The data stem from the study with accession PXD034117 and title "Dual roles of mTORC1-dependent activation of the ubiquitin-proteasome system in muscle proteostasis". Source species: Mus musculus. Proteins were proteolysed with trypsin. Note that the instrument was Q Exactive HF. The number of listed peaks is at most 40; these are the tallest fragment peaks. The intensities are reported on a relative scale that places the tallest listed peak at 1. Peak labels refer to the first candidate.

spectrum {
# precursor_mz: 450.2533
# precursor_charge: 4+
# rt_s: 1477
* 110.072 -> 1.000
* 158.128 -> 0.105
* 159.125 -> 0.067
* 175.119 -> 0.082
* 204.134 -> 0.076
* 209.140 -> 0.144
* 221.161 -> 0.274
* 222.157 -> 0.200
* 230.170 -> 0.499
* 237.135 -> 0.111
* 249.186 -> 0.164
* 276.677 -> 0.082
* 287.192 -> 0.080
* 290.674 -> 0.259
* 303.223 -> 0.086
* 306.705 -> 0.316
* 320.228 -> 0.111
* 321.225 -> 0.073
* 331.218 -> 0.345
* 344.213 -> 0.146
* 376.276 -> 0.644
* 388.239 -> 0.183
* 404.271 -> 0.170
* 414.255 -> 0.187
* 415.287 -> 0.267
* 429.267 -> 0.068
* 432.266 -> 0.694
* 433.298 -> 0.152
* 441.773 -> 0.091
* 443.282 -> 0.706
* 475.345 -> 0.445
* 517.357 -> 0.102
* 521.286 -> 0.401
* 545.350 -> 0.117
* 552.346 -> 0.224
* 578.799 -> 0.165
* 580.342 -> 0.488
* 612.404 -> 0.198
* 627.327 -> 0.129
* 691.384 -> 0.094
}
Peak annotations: imm(H) at 110.072, cleaved tag at 230.170, a_1+ at 303.223, b_1+ at 331.218, y_1+ at 376.276, a_2+ at 404.271, b_2-H2O+ at 414.255, y_2-H2O+ at 415.287, b_2+ at 432.266, y_2+ at 433.298, a_3+ at 517.357, y_7++ at 521.286, b_3+ at 545.350, y_8++ at 578.799, y_9++ at 627.327, y_4+ at 691.384
Top candidate: [TMT6plex]-TTLPDGHREEGK[TMT6plex] [0.99]
Calculated monoisotopic mass: 1796.9787 Da
Matched intensity: 52%
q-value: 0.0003
Observed mass: 1796.984 Da
Order not fixed by the main ion series: G6-R8